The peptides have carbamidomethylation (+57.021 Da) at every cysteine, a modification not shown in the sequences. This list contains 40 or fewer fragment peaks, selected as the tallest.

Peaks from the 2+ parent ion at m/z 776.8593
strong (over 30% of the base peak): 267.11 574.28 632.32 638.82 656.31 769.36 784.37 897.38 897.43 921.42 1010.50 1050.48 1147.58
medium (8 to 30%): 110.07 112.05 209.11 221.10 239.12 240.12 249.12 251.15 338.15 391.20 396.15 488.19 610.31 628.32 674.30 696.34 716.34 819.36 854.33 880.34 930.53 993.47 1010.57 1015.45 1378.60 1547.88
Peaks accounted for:
* 632.32 = y5
* 769.36 = y6
* 897.43 = y7
* 1010.50 = y8
* 1147.58 = y9
* 574.28 = y9²⁺
* 638.82 = y10²⁺
* 656.31 = b5
* 784.37 = b6
* 921.42 = b7
* 1050.48 = b8
* 1378.60 = b11
* 993.47 = y8-NH3
* 249.12 = a2
* 251.15 = internal-HL
* 338.15 = internal-HEA
* 110.07 = H immonium
Leading candidate: FEEHLQHEAQER
Reliability: 0.99
Modified residues: none; Formula: C66H97N21O23; Calculated monoisotopic mass: 1551.7066 Da; Explained intensity: 60%; Cleavages seen: 8 of 11; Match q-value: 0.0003; Source protein: Universal stress protein UP12 (uspG, P39177); Position in protein: 58-69

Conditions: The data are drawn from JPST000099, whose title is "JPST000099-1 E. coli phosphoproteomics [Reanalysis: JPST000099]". Species: Escherichia coli. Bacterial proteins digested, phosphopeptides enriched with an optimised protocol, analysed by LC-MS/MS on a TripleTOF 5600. Sample details: extract: phosphopeptide enrichment. The digesting enzyme was trypsin. Acquired on TripleTOF 5600.